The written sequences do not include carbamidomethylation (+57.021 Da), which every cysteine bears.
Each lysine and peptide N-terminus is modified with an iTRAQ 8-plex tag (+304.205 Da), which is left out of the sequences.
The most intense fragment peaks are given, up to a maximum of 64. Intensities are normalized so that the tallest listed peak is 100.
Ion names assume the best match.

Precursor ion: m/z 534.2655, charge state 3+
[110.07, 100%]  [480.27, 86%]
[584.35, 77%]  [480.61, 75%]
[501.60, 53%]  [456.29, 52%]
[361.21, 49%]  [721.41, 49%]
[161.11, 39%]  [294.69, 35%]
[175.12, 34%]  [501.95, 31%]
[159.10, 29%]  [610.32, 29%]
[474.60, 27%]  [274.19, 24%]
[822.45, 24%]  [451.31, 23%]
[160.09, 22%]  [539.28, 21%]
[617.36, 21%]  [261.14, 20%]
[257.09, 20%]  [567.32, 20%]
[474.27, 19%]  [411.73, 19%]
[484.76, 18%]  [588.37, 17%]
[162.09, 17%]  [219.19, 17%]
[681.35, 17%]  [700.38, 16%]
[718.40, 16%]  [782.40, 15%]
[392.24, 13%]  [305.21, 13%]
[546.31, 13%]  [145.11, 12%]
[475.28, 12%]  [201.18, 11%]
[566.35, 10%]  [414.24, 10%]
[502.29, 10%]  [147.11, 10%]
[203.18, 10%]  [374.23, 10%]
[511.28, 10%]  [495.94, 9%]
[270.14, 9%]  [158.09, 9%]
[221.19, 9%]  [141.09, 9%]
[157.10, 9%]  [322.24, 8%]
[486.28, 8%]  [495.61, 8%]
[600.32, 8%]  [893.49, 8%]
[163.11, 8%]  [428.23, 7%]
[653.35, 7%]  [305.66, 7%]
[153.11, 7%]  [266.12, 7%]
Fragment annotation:
| m/z | ion |
|---|---|
| 110.07 | imm H |
| 158.09 | y_1-NH3 |
| 175.12 | y_1 |
| 266.12 | internal HQ |
| 274.19 | y_2 |
| 305.21 | tag ion |
| 361.21 | y_6-H3PO4²⁺ |
| 392.24 | b_1 |
| 411.73 | y_7-H3PO4²⁺ |
| 456.29 | y_4-H3PO4 |
| 475.28 | b_2-CH4SO |
| 501.60 | p-H3PO4³⁺ |
| 501.95 | p-H3PO4³⁺+i |
| 502.29 | p-H3PO4³⁺+2i |
| 511.28 | a_2 |
| 539.28 | b_2 |
| 546.31 | b_3-CH4SO |
| 584.35 | y_5-H3PO4 |
| 610.32 | b_3 |
| 617.36 | b_4-CH4SO |
| 653.35 | a_4 |
| 681.35 | b_4 |
| 718.40 | b_5-CH4SO |
| 721.41 | y_6-H3PO4 |
| 782.40 | b_5 |
| 822.45 | y_7-H3PO4 |
| 893.49 | y_8-H3PO4 |
Candidates, best first:
1) SM(ox)AATHQIS(ph)VR, 99%
Mods: oxidation on M2 and phosphorylation on S9
Intensity explained: 52%
Cleavages seen: 7 of 10
Precursor neutral mass: 1599.775 Da
Stretches of unproven order: H6-S9

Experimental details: Sample: Phaeodactylum tricornutum. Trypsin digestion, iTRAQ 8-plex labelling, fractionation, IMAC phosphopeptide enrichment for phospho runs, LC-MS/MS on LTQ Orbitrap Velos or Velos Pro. Sample details: material: cells; fraction: fraction 2. Instrument used: LTQ Orbitrap Velos.